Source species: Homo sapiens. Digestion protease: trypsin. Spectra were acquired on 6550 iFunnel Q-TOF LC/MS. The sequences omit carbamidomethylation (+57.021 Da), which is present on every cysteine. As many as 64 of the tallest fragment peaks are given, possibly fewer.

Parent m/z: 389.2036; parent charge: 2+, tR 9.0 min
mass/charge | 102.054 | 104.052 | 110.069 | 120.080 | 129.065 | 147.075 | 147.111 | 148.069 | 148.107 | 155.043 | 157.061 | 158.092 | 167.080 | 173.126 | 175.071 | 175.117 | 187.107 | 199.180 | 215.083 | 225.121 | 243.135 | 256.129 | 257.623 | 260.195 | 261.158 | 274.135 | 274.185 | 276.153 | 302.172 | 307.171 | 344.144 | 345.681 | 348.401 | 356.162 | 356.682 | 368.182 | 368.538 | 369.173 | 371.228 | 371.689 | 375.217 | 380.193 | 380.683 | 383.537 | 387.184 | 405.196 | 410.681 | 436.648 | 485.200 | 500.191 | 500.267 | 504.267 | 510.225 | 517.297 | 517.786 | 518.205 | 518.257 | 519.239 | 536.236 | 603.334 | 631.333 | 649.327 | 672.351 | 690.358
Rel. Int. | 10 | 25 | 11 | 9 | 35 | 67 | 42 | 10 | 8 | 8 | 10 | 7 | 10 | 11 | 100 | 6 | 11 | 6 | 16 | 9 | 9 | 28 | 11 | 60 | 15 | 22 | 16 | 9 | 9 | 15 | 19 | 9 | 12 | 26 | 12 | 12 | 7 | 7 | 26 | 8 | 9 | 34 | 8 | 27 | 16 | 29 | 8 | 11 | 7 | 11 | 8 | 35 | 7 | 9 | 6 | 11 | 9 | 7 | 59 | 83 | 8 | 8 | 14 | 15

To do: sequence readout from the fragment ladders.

At charge 2+, a precursor m/z of 389.2036 gives a neutral mass of 776.393 Da.

y series, read from the C-terminus, beginning at water plus a proton (19.018):
y1 147.111: +128.093 = K
y2 260.195: +113.084 = L/I
y3 375.217: +115.022 = D
y4 504.267: +129.050 = E
y5 603.334: +99.067 = V
y6 690.358: +87.024 = S
MH+ - last y ion: 87.04 = S

Starting from a proton (1.007), the b series reads from the N-terminus:
b2 175.071: +174.064 = a mass that would fit S + S
b3 274.135: +99.064 = V
b5 518.205: +244.070 = possibly D + E, or M(+15.99) + P (order not shown)
Last b ion to whole peptide (MH+, less water): 241.18 = possibly K + L/I (order not shown)

The matching peptide is SSVEDIK; 776.392 Da is its calculated mass. The masses do not tell L from I, so that choice is not read from the ladders.

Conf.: 98%
Annotated peaks: 102.054 [imm E] | 147.075 [a2] | 147.111 [y1] | 157.061 [b2-H2O] | 175.071 [b2] | 187.107 [int. SV] | 256.129 [b3-H2O] | 260.195 [y2] | 274.135 [b3] | 302.172 [y5^2] | 344.144 [int. VED] | 345.681 [y6^2] | 375.217 [y3] | 380.193 [precursor-H2O^2] | 380.683 [precursor-NH3^2] | 500.191 [b5-H2O] | 504.267 [y4] | 518.205 [b5] | 603.334 [y5] | 672.351 [y6-H2O] | 690.358 [y6]